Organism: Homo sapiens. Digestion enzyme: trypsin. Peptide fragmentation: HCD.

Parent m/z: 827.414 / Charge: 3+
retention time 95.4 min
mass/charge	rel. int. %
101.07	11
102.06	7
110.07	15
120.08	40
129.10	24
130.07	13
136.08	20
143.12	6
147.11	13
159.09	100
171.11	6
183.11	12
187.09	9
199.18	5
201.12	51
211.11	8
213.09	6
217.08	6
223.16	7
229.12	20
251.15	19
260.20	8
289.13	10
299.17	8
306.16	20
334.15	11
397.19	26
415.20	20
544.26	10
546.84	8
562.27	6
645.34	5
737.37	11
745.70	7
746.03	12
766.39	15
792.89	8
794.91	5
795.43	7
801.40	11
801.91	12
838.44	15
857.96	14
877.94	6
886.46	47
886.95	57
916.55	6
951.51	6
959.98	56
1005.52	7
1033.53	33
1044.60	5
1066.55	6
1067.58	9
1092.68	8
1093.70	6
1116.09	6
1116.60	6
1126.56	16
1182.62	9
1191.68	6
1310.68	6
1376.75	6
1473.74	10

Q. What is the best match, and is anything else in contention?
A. {"EVWFFGLQYQDTKGFSTWLK": "near certain"}

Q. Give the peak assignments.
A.
imm(Q) 101.07
a1 102.06
imm(F) 120.08
y1-H2O 129.10
imm(Y) 136.08
GL-CO internal 143.12
y1 147.11
imm(W) 159.09
GL internal 171.11
a2 201.12
b2-H2O 211.11
DT internal 217.08
b2 229.12
y2 260.20
GLQ internal 299.17
WF-CO internal 306.16
WF internal 334.15
b3-H2O 397.19
b3 415.20
b4-H2O 544.26
b4 562.27
y12 2+ 737.37
y13-NH3 2+ 792.89
y13 2+ 801.40
y13 2+ M+1 801.91
y7 838.44
y15-NH3 2+ 877.94
y15 2+ 886.46
y15 2+ M+1 886.95
y16 2+ 959.98
y17 2+ 1033.53
y9 1067.58
y18 2+ 1126.56
y10 1182.62
y11 1310.68
y12 1473.74
Likely co-fragmented peptide: HLVMGDIPAAVNAFQEAASLLGKK (3+, m/z 827.45): b2 251.15, b7 766.39, y9 916.55, b10 1005.52, y10 1044.60, y11 1191.68, y13 1376.75